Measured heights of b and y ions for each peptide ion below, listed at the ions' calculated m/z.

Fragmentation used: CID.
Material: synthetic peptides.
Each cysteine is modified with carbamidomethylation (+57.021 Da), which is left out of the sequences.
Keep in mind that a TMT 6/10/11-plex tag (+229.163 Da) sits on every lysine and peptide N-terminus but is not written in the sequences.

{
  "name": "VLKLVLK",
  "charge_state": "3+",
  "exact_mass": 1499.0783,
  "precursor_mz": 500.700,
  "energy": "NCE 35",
  "x": [456.836, 586.431, 400.294, 489.360, 506.370, 442.323, 529.889, 588.428, 562.912, 376.276, 329.239, 701.512, 799.581, 912.665, 1011.733],
  "y": [100.0, 77.0, 53.0, 53.0, 47.0, 26.0, 25.0, 25.0, 24.0, 23.0, 20.0, 17.0, 2.0, 2.0, 2.0],
  "ion": ["b4^2+", "y6^2+", "b3^2+", "y2", "b5^2+", "b2", "y5^2+", "y3", "b6^2+", "y1", "b1", "y4", "b3", "b4", "b5"]
}

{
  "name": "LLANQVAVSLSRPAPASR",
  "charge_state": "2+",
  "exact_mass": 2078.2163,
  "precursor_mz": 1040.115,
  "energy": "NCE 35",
  "x": [939.582, 598.331, 868.545, 1481.900, 953.060, 769.477, 909.544, 343.254, 456.338, 527.375, 954.548, 1125.683, 1905.112, 641.418, 741.454, 1238.767, 776.931, 1649.990, 1211.686, 1310.754, 719.910, 754.432, 1438.812, 1552.855, 430.241, 655.881, 812.450, 841.464, 1140.648, 1325.799, 1818.080, 606.346, 789.980],
  "y": [100.0, 92.0, 88.0, 84.0, 68.0, 48.0, 48.0, 40.0, 32.0, 32.0, 32.0, 32.0, 32.0, 28.0, 24.0, 24.0, 20.0, 20.0, 16.0, 16.0, 12.0, 12.0, 12.0, 12.0, 8.0, 8.0, 8.0, 8.0, 8.0, 8.0, 8.0, 4.0, 4.0],
  "ion": ["b7", "y6", "b6", "b12", "b17^2+", "b5", "b16^2+", "b1", "b2", "b3", "y9", "b9", "b17", "b4", "b12^2+", "b10", "y15^2+", "b14", "y12", "y13", "y14^2+", "y7", "y14", "y15", "y4", "y13^2+", "y16^2+", "y8", "y11", "b11", "b16", "y12^2+", "b13^2+"]
}

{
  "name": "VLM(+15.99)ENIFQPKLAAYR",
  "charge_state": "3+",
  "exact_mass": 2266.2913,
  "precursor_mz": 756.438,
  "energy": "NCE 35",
  "x": [1047.651, 524.329, 970.037, 775.456, 1047.097, 661.893, 589.358, 965.565, 442.323, 913.495, 945.528, 832.444, 930.047, 839.978, 329.239, 718.401, 837.986, 1175.710, 1092.596, 588.359, 1220.655, 1322.778, 593.341, 894.528, 409.219, 480.257, 950.598, 1549.905, 338.182, 475.803],
  "y": [100.0, 61.0, 49.0, 45.0, 41.0, 31.0, 27.0, 25.0, 24.0, 24.0, 24.0, 23.0, 20.0, 19.0, 17.0, 16.0, 15.0, 14.0, 12.0, 11.0, 11.0, 10.0, 8.0, 8.0, 7.0, 6.0, 3.0, 3.0, 2.0, 1.0],
  "ion": ["y7", "y7^2+", "y14^2+", "y11^2+", "b14^2+", "y9^2+", "b3", "b13^2+", "b2", "y13^2+", "b6", "b5", "b12^2+", "y12^2+", "b1", "b4", "b10^2+", "y8", "b7", "y8^2+", "b8", "y9", "y5", "b11^2+", "y3", "y4", "y6", "y11", "y2", "y6^2+"]
}

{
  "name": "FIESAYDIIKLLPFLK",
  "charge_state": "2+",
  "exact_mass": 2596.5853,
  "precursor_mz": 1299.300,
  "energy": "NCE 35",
  "x": [733.481, 1281.693, 1055.525, 1865.119, 933.063, 846.565, 1168.609, 376.276, 1752.035, 959.649, 772.041, 819.979, 1638.951, 876.521, 1543.075, 489.360, 777.434, 990.121, 1111.184, 1429.991, 940.498, 1054.642, 1316.907, 490.323, 706.397, 715.499, 829.555, 981.589, 619.365, 636.428, 1658.102, 377.239, 1821.165, 911.086, 946.605, 1892.203, 1979.234],
  "y": [100.0, 47.0, 43.0, 33.0, 29.0, 23.0, 23.0, 21.0, 19.0, 17.0, 16.0, 16.0, 15.0, 14.0, 14.0, 12.0, 11.0, 10.0, 10.0, 10.0, 9.0, 9.0, 9.0, 8.0, 7.0, 6.0, 6.0, 6.0, 5.0, 5.0, 5.0, 4.0, 4.0, 3.0, 3.0, 1.0, 1.0],
  "ion": ["y4", "b9", "b7", "b12", "b12^2+", "y5", "b8", "y1", "b11", "y6", "y9^2+", "b10^2+", "b10", "b11^2+", "y9", "y2", "b5", "y13^2+", "y15^2+", "y8", "b6", "y14^2+", "y7", "b2", "b4", "y8^2+", "y10^2+", "b13^2+", "b3", "y3", "y10", "b1", "y11", "y11^2+", "y12^2+", "y12", "y13"]
}

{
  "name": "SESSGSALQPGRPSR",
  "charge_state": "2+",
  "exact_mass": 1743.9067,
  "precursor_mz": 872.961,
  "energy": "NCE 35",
  "x": [1076.542, 650.342, 785.905, 669.379, 1386.718, 693.862, 797.438, 359.204, 1570.802, 677.330, 835.399, 446.245, 764.362, 948.484, 1299.676, 1125.612, 981.559, 455.764, 533.277, 910.522, 317.202, 620.309, 742.389, 1068.591, 534.799, 1230.616, 1212.644, 1428.719],
  "y": [100.0, 64.2, 58.5, 45.3, 39.6, 37.7, 34.0, 28.3, 26.4, 24.5, 22.6, 17.0, 17.0, 17.0, 17.0, 13.2, 9.4, 7.6, 7.6, 7.6, 5.7, 5.7, 5.7, 5.7, 3.8, 3.8, 1.9, 1.9],
  "ion": ["b9", "y13^2+", "b14^2+", "y6", "b12", "b12^2+", "y7", "y3", "b14", "b5", "b7", "b2", "b6", "b8", "y13", "y11", "y9", "y8^2+", "b3", "y8", "b1", "b4", "b13^2+", "y10", "y10^2+", "b11", "y12", "y14"]
}

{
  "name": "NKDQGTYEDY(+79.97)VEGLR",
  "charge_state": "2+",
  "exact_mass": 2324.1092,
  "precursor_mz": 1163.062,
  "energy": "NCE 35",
  "x": [816.498, 1509.626, 1394.732, 944.557, 931.392, 1076.006, 701.471, 345.224, 1001.578, 1223.498, 1381.567, 1980.899, 1981.911, 1102.626, 1265.689, 755.383, 991.459, 1019.464, 1324.546, 1624.653, 474.267, 1060.435, 344.213, 573.336, 926.432, 1752.788, 1851.857],
  "y": [100.0, 39.0, 13.0, 11.0, 8.0, 7.0, 6.0, 5.0, 5.0, 5.0, 5.0, 5.0, 5.0, 4.0, 4.0, 3.0, 3.0, 3.0, 3.0, 3.0, 2.0, 2.0, 1.0, 1.0, 1.0, 1.0, 1.0],
  "ion": ["b3", "y12", "b8", "b4", "y7", "b14^2+", "b2", "y3", "b5", "y9", "y11", "b12", "y14", "b6", "b7", "b9^2+", "y14^2+", "b13^2+", "y10", "y13", "y4", "y8", "b1", "y5", "b11^2+", "b10", "b11"]
}

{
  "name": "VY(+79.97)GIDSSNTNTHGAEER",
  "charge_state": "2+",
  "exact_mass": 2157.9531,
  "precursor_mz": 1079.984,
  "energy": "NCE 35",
  "x": [1031.465, 857.401, 1302.567, 1014.460, 561.263, 698.322, 742.374, 799.369, 913.412, 992.928, 1128.503, 1417.594],
  "y": [100.0, 14.0, 11.0, 3.0, 2.0, 2.0, 1.0, 1.0, 1.0, 1.0, 1.0, 1.0],
  "ion": ["b7", "b5", "y12", "y9", "y5", "y6", "b4", "y7", "y8", "b16^2+", "y10", "y13"]
}

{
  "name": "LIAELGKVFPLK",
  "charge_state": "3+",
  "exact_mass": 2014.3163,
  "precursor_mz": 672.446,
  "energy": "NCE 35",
  "x": [641.929, 586.413, 592.394, 715.463, 837.042, 733.481, 780.500, 656.418, 343.254, 376.276, 680.460, 456.338, 744.981, 832.549, 623.918, 527.375, 769.502, 595.407, 489.360, 820.531, 826.524, 1282.850, 293.710, 763.989, 1429.918, 367.244, 1189.807, 1246.829],
  "y": [100.0, 83.0, 66.0, 66.0, 61.0, 47.0, 44.0, 24.0, 22.0, 20.0, 20.0, 19.0, 15.0, 15.0, 13.0, 10.0, 10.0, 8.0, 7.0, 5.0, 4.0, 3.0, 2.0, 2.0, 2.0, 1.0, 1.0, 1.0],
  "ion": ["b8^2+", "y3", "b7^2+", "b9^2+", "y11^2+", "y4", "y10^2+", "b4", "b1", "y1", "y8^2+", "b2", "y9^2+", "y5", "y7^2+", "b3", "b5", "y6^2+", "y2", "b11^2+", "b6", "b8", "y3^2+", "b10^2+", "b9", "y4^2+", "y6", "y7"]
}